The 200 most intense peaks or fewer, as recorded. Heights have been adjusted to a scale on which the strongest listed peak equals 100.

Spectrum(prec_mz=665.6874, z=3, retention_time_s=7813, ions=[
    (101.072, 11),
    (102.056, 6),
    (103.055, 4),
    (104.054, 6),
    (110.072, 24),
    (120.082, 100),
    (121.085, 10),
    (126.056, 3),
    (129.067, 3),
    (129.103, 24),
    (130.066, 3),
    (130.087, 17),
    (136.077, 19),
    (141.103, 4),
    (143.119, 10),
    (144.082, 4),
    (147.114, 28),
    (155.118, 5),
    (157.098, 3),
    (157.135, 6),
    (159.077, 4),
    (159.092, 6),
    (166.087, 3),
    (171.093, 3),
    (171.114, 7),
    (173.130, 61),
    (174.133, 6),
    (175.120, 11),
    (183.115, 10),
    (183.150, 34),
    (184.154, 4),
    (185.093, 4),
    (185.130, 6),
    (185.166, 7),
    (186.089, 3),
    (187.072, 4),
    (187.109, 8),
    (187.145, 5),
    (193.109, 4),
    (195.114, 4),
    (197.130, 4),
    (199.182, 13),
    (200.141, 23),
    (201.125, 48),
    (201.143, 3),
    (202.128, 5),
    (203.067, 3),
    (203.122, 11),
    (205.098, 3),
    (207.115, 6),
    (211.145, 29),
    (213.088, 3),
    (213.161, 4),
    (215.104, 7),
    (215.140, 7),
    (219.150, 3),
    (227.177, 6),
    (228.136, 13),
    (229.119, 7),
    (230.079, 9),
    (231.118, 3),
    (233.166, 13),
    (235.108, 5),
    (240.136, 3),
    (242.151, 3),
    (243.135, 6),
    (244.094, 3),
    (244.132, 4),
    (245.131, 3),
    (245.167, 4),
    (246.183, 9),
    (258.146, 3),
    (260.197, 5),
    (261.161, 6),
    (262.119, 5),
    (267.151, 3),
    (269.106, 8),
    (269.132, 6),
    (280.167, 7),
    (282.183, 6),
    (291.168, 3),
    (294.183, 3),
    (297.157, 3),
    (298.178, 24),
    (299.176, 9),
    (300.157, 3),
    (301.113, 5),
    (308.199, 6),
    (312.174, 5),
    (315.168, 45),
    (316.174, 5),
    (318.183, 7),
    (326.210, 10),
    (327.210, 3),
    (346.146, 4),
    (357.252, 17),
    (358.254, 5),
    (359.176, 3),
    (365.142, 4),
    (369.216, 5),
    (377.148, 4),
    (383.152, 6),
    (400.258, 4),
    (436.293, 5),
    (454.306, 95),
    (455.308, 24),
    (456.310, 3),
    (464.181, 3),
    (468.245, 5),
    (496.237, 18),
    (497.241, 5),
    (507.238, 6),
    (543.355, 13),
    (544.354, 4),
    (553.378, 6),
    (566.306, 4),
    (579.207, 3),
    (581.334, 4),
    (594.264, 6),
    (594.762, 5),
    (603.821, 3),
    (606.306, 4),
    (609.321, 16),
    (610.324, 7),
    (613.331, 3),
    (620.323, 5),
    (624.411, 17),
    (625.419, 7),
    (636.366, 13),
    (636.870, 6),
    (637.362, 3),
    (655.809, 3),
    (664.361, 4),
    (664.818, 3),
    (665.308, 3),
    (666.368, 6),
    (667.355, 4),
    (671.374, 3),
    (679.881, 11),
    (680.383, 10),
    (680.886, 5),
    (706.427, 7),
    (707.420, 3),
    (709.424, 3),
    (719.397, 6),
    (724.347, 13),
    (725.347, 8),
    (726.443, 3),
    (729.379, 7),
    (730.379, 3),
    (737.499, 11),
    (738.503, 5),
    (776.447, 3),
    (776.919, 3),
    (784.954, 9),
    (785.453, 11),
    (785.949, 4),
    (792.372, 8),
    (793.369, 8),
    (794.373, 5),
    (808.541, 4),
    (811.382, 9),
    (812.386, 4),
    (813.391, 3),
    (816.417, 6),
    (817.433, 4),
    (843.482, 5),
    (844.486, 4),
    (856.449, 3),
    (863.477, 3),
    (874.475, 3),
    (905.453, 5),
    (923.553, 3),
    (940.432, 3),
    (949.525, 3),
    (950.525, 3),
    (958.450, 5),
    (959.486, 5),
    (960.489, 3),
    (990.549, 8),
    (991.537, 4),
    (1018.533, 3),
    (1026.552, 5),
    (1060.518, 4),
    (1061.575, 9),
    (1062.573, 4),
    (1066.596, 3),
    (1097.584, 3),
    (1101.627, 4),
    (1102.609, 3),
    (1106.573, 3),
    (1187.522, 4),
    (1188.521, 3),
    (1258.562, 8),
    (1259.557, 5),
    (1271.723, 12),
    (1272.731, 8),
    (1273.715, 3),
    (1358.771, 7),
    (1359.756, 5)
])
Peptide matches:
* HMNLIDSFNDAIAVPPIK [0.99]
PTMs: none | Error: +5.4 ppm | Matched intensity: 36% | Bond coverage: 16 of 17 | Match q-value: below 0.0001 | Protein's organism: Candida albicans | Neutral mass: 1994.040 Da
Fragment annotation: imm(F) = 120.082, y(4) = 454.306, y(1) = 147.114, y(4) isotope = 455.308, imm(H) = 110.072, y(1)-H2O = 129.103, b(4) = 496.237, y(1)-NH3 = 130.087, y(3) = 357.252, y(6) = 624.411, b(5) = 609.321, b(6) = 724.347, y(7) = 737.499, imm(F) isotope = 121.085, b(7) = 811.382, b(2) = 269.106, b(6) isotope = 725.347, b(11) = 1258.562, y(6) isotope = 625.419, b(5) isotope = 610.324, b(3) = 383.152, b(10)++ = 594.264, PPI internal = 308.199, imm(M) = 104.054, y(5) = 553.378, y(2) = 260.197, b(8) = 958.450, y(4)-H2O = 436.293, b(11) isotope = 1259.557, a(4) = 468.245, y(7) isotope = 738.503, b(10)++ isotope = 594.762, y(3) isotope = 358.254, b(4) isotope = 497.241, b(7) isotope = 812.386, y(8) = 808.541, b(3)-H2O = 365.142, FND internal = 377.148, b(10) = 1187.522, y(9) = 923.553, y(4) 2nd isotope = 456.310, b(10) isotope = 1188.521, DAI internal = 300.157, DSFN internal = 464.181, MNL internal = 359.176, b(7) 2nd isotope = 813.391, b(8)-H2O = 940.432, VPP internal = 294.183

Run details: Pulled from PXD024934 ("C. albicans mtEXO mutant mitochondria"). The sample under study is from Candida albicans. Sample conditions: material: isolated mitochondria; extract: FASP trypsin digest. Protein digestion was performed with trypsin. Acquisition details: instrument LTQ Orbitrap Elite, fragmentation HCD.